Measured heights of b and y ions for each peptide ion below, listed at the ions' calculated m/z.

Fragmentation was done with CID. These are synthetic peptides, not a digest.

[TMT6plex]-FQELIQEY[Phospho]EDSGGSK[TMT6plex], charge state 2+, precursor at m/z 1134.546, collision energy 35
(1892.815,0.060) <b14>
(1891.852,0.040) <y14>
(1805.783,0.020) <b13>
(1763.794,0.040) <y13>
(1748.762,0.040) <b12>
(1691.740,0.040) <b11>
(1634.751,0.290) <y12>
(1604.708,0.820) <b10>
(1521.667,0.300) <y11>
(1489.681,0.110) <b9>
(1408.583,0.070) <y10>
(1360.639,0.130) <b8>
(1280.525,0.130) <y9>
(1151.482,0.230) <y8>
(1117.609,0.770) <b7>
(988.567,0.540) <b6>
(946.430,0.130) <y14 2+>
(908.452,0.170) <y7>
(882.401,0.070) <y13 2+>
(860.508,0.870) <b5>
(817.879,0.050) <y12 2+>
(779.410,0.220) <y6>
(761.337,0.130) <y11 2+>
(747.424,0.720) <b4>
(704.795,0.120) <y10 2+>
(664.383,1.000) <y5>
(640.766,0.020) <y9 2+>
(634.340,0.620) <b3>
(577.351,0.150) <y4>
(576.245,0.040) <y8 2+>
(520.329,0.130) <y3>
(505.297,0.250) <b2>
(463.308,0.090) <y2>
(377.239,0.180) <b1>
(376.276,0.250) <y1>

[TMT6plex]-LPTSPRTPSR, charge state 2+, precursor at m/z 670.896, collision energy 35
(1166.673,0.233) <b9>
(998.538,0.867) <y9>
(982.588,0.233) <b7>
(881.541,0.100) <b6>
(800.437,0.033) <y7>
(725.440,0.067) <b5>
(713.405,0.067) <y6>
(628.387,0.400) <b4>
(616.353,0.100) <y5>
(583.840,0.500) <b9 2+>
(541.355,0.100) <b3>
(540.324,0.067) <b8 2+>
(499.773,0.467) <y9 2+>
(491.798,0.033) <b7 2+>
(460.251,0.100) <y4>
(441.274,0.100) <b6 2+>
(359.204,0.100) <y3>
(343.254,1.000) <b1>

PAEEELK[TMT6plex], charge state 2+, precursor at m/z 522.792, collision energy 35
(947.525,0.070) <y6>
(876.488,0.310) <y5>
(747.445,0.360) <y4>
(669.309,0.290) <b6>
(618.402,0.440) <y3>
(556.225,0.290) <b5>
(489.360,0.780) <y2>
(474.266,0.080) <y6 2+>
(438.747,0.070) <y5 2+>
(427.182,0.320) <b4>
(376.276,1.000) <y1>
(374.226,0.030) <y4 2+>
(298.140,0.220) <b3>
(169.097,0.110) <b2>

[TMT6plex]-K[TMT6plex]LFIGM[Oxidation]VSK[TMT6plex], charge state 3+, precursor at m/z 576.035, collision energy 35
(766.433,0.250) <y5>
(632.399,0.250) <b7 2+>
(582.864,0.250) <b6 2+>
(562.376,0.250) <y3>
(509.347,0.750) <b5 2+>
(480.836,1.000) <b4 2+>
(463.308,0.750) <y2>
(424.294,1.000) <b3 2+>

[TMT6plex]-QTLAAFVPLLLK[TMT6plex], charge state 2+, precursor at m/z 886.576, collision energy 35
(1414.923,0.120) <y11>
(1396.877,0.150) <b11>
(1313.876,0.080) <y10>
(1283.792,0.090) <b10>
(1200.792,0.300) <y9>
(1170.708,0.050) <b9>
(1129.755,0.240) <y8>
(1058.718,0.230) <y7>
(960.572,0.750) <b7>
(911.649,0.210) <y6>
(861.503,0.460) <b6>
(812.581,1.000) <y5>
(715.528,0.170) <y4>
(714.435,0.310) <b5>
(707.965,0.050) <y11 2+>
(657.442,0.050) <y10 2+>
(643.398,0.380) <b4>
(602.444,0.240) <y3>
(572.361,0.250) <b3>
(565.381,0.030) <y8 2+>
(529.862,0.020) <y7 2+>
(489.360,0.230) <y2>
(459.276,0.180) <b2>
(456.328,0.040) <y6 2+>
(376.276,0.400) <y1>
(358.229,0.190) <b1>

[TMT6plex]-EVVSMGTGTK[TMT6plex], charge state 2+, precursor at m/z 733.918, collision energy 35
(1108.623,0.333) <y9>
(1009.555,0.500) <y8>
(910.487,0.667) <y7>
(832.444,0.167) <b6>
(823.455,0.167) <y6>
(775.422,0.167) <b5>
(692.414,1.000) <y5>
(644.382,0.333) <b4>
(557.350,0.500) <b3>
(534.345,0.167) <y3>
(458.281,0.500) <b2>
(376.276,0.333) <y1>
(359.213,0.500) <b1>

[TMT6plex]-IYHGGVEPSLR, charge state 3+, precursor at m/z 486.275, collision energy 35
(985.530,0.020) <b7>
(856.488,0.010) <b6>
(814.442,0.340) <y8>
(757.419,0.190) <y7>
(700.398,0.170) <y6>
(643.377,0.200) <b3>
(641.853,0.030) <b10 2+>
(601.330,0.340) <y5>
(585.311,0.060) <b9 2+>
(557.786,0.080) <y10 2+>
(541.795,0.050) <b8 2+>
(506.318,0.520) <b2>
(493.269,0.050) <b7 2+>
(476.254,0.090) <y9 2+>
(472.288,0.830) <y4>
(428.748,0.600) <b6 2+>
(407.725,0.030) <y8 2+>
(379.214,1.000) <y7 2+>
(375.235,0.040) <y3>
(350.703,0.530) <y6 2+>
(343.254,0.080) <b1>
(322.192,0.620) <b3 2+>
(288.203,0.030) <y2>
(236.648,0.040) <y4 2+>
(188.121,0.010) <y3 2+>
(175.119,0.070) <y1>

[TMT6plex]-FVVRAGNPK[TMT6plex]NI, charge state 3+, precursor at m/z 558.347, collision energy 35
(973.578,0.125) <b7>
(942.557,0.208) <y7>
(871.520,0.125) <y6>
(859.535,0.083) <b6>
(814.498,0.083) <y5>
(771.469,0.125) <b10 2+>
(731.477,0.042) <b4>
(714.448,0.417) <b9 2+>
(700.456,1.000) <y4>
(648.901,0.500) <y10 2+>
(603.403,0.125) <y3>
(599.367,0.292) <y9 2+>
(575.375,0.417) <b3>
(549.833,0.042) <y8 2+>
(535.819,0.167) <b8 2+>
(487.293,0.625) <b7 2+>
(476.307,0.667) <b2>
(471.782,0.125) <y7 2+>
(430.271,0.083) <b6 2+>
(407.753,0.042) <y5 2+>
(401.760,0.083) <b5 2+>
(377.239,0.250) <b1>
(366.242,0.375) <b4 2+>
(350.731,0.208) <y4 2+>

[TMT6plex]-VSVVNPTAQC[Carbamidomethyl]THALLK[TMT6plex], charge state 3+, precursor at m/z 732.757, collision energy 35
(1468.814,0.026) <y11>
(1386.725,0.184) <b11>
(1285.677,0.092) <b10>
(1270.714,0.066) <y9>
(1199.677,0.079) <y8>
(1125.646,0.171) <b9>
(1071.618,0.184) <y7>
(997.588,0.250) <b8>
(934.517,0.316) <y15 2+>
(926.551,0.237) <b7>
(911.588,0.553) <y6>
(910.998,0.303) <b15 2+>
(891.001,0.039) <y14 2+>
(854.456,0.842) <b14 2+>
(841.466,0.184) <y13 2+>
(825.503,0.039) <b6>
(810.540,0.474) <y5>
(797.914,0.619) <b13 2+>
(791.932,0.197) <y12 2+>
(762.396,0.684) <b12 2+>
(734.911,0.026) <y11 2+>
(728.450,0.039) <b5>
(686.384,0.079) <y10 2+>
(673.481,0.947) <y4>
(635.861,0.145) <y9 2+>
(614.407,0.487) <b4>
(602.444,1.000) <y3>
(600.342,0.092) <y8 2+>
(536.313,0.145) <y7 2+>
(515.339,0.290) <b3>
(489.360,0.750) <y2>
(456.297,0.092) <y6 2+>
(416.271,0.158) <b2>
(405.774,0.197) <y5 2+>
(376.276,0.605) <y1>
(329.239,0.158) <b1>
(301.726,0.105) <y3 2+>

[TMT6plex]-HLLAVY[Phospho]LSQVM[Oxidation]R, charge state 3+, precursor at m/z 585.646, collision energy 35
(1162.533,0.020) <y9>
(1119.616,0.020) <b7>
(1091.495,0.030) <y8>
(1006.532,0.050) <b6>
(992.427,0.270) <y7>
(790.909,0.300) <b11 2+>
(763.503,0.140) <b5>
(749.397,0.310) <y6>
(717.391,0.250) <b10 2+>
(694.854,0.010) <y11 2+>
(667.857,0.170) <b9 2+>
(664.434,0.450) <b4>
(638.312,0.050) <y10 2+>
(636.313,0.550) <y5>
(603.828,0.150) <b8 2+>
(593.397,0.220) <b3>
(560.312,0.350) <b7 2+>
(549.281,0.340) <y4>
(546.251,0.700) <y8 2+>
(503.770,1.000) <b6 2+>
(496.717,0.090) <y7 2+>
(480.313,0.140) <b2>
(421.223,0.230) <y3>
(382.255,0.190) <b5 2+>
(375.202,0.090) <y6 2+>
(367.229,0.060) <b1>
(332.721,0.360) <b4 2+>
(322.154,0.130) <y2>
(297.202,0.100) <b3 2+>
(240.660,0.010) <b2 2+>
(175.119,0.030) <y1>

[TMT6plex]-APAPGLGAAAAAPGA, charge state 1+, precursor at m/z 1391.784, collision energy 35
(1302.737,0.070) <b14>
(1148.662,1.000) <b12>
(1091.584,0.090) <y14>
(1077.625,0.500) <b11>
(1006.588,0.230) <b10>
(935.551,0.150) <b9>
(923.495,0.060) <y12>
(864.514,0.100) <b8>
(793.477,0.050) <b7>
(736.456,0.060) <b6>
(623.371,0.020) <b5>
(469.297,0.040) <b3>

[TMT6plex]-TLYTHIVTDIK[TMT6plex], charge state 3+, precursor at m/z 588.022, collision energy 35
(958.556,0.010) <b6>
(917.587,0.070) <y6>
(845.472,0.150) <b5>
(804.503,0.660) <y5>
(716.424,0.040) <y10 2+>
(708.413,0.110) <b4>
(705.434,0.610) <y4>
(693.895,0.170) <b10 2+>
(659.882,0.020) <y9 2+>
(637.353,0.570) <b9 2+>
(607.365,0.040) <b3>
(604.387,0.230) <y3>
(579.840,0.120) <b8 2+>
(578.350,0.060) <y8 2+>
(529.316,0.810) <b7 2+>
(527.827,0.040) <y7 2+>
(489.360,0.340) <y2>
(479.782,0.670) <b6 2+>
(459.297,0.040) <y6 2+>
(423.240,1.000) <b5 2+>
(376.276,0.320) <y1>

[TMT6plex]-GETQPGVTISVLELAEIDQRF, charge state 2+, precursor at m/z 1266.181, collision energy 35
(1967.090,0.100) <b17>
(1887.022,1.000) <y17>
(1854.006,0.180) <b16>
(1789.969,0.080) <y16>
(1732.948,0.050) <y15>
(1724.963,0.150) <b15>
(1653.926,0.170) <b14>
(1633.880,0.410) <y14>
(1540.842,0.270) <b13>
(1532.832,0.130) <y13>
(1419.748,0.290) <y12>
(1411.799,0.130) <b12>
(1332.716,0.060) <y11>
(1298.715,0.110) <b11>
(1233.647,0.550) <y10>
(1199.647,0.110) <b10>
(1183.642,0.280) <b20 2+>
(1123.089,0.020) <y20 2+>
(1120.563,0.130) <y9>
(1112.615,0.170) <b9>
(1058.568,0.020) <y19 2+>
(1008.044,0.020) <y18 2+>
(999.531,0.110) <b8>
(991.521,0.240) <y8>
(898.483,0.230) <b7>
(895.488,0.010) <y16 2+>
(878.437,0.140) <y7>
(807.400,0.090) <y6>
(799.415,0.100) <b6>
(742.393,0.020) <b5>
(678.357,0.090) <y5>
(645.341,0.460) <b4>
(617.327,0.100) <y10 2+>
(565.273,0.050) <y4>
(517.282,0.090) <b3>
(450.246,0.540) <y3>
(416.234,0.080) <b2>